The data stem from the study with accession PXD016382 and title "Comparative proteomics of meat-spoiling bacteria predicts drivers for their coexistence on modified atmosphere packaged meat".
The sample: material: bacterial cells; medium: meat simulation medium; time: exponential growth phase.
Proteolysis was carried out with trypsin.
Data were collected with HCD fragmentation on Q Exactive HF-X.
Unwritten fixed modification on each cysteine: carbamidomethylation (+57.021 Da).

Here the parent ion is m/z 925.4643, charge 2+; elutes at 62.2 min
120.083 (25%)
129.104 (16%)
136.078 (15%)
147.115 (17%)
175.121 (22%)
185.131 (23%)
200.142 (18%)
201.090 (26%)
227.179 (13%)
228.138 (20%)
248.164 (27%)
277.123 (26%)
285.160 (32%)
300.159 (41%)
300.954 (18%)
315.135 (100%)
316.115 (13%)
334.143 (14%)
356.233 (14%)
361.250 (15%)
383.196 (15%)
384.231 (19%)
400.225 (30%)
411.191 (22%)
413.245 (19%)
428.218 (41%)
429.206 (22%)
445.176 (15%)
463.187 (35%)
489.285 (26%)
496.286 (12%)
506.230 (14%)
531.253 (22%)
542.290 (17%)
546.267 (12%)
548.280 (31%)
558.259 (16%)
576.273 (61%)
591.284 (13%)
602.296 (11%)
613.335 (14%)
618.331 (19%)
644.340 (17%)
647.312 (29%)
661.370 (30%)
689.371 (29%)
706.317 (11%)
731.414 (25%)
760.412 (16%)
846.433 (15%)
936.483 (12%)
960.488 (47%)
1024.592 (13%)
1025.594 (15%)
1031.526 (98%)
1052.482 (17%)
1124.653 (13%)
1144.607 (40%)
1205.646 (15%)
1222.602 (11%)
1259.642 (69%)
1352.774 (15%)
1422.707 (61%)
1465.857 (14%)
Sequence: AENLYDIANN[Deamidated]LESNLR
Probability: 0.95
Mods: deamidation on N10 | Elemental formula: C78H124N22O30 | Theoretical neutral mass: 1848.8854 Da | Mass error: +15.5 ppm | Bonds covered: 11 of 15 | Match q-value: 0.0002 | Source protein: UPF0342 protein BTBSAS_90085 (yheA, A0A1D2L2L8)
Peak identities:
120.083 (25%) <?>
129.104 (16%) <?>
136.078 (15%) <Y immonium>
147.115 (17%) <?>
175.121 (22%) <y1>
185.131 (23%) <IA internal>
200.142 (18%) <NL-CO internal>
201.090 (26%) <b2>
227.179 (13%) <?>
228.138 (20%) <NL internal>
248.164 (27%) <?>
277.123 (26%) <?>
285.160 (32%) <?>
300.159 (41%) <DIA internal>
300.954 (18%) <?>
315.135 (100%) <b3>
316.115 (13%) <?>
334.143 (14%) <?>
356.233 (14%) <?>
361.250 (15%) <?>
383.196 (15%) <?>
384.231 (19%) <?>
400.225 (30%) <a4>
411.191 (22%) <b4-NH3>
413.245 (19%) <?>
428.218 (41%) <b4>
429.206 (22%) <?>
445.176 (15%) <?>
463.187 (35%) <?>
489.285 (26%) <y4>
496.286 (12%) <?>
506.230 (14%) <NLYD internal>
531.253 (22%) <?>
542.290 (17%) <?>
546.267 (12%) <?>
548.280 (31%) <?>
558.259 (16%) <?>
576.273 (61%) <?>
591.284 (13%) <b5>
602.296 (11%) <?>
613.335 (14%) <?>
618.331 (19%) <y5>
644.340 (17%) <?>
647.312 (29%) <?>
661.370 (30%) <?>
689.371 (29%) <?>
706.317 (11%) <b6>
731.414 (25%) <y6>
760.412 (16%) <?>
846.433 (15%) <?>
936.483 (12%) <?>
960.488 (47%) <y8>
1024.592 (13%) <?>
1025.594 (15%) <?>
1031.526 (98%) <y9>
1052.482 (17%) <?>
1124.653 (13%) <?>
1144.607 (40%) <y10>
1205.646 (15%) <?>
1222.602 (11%) <?>
1259.642 (69%) <y11>
1352.774 (15%) <?>
1422.707 (61%) <y12>
1465.857 (14%) <?>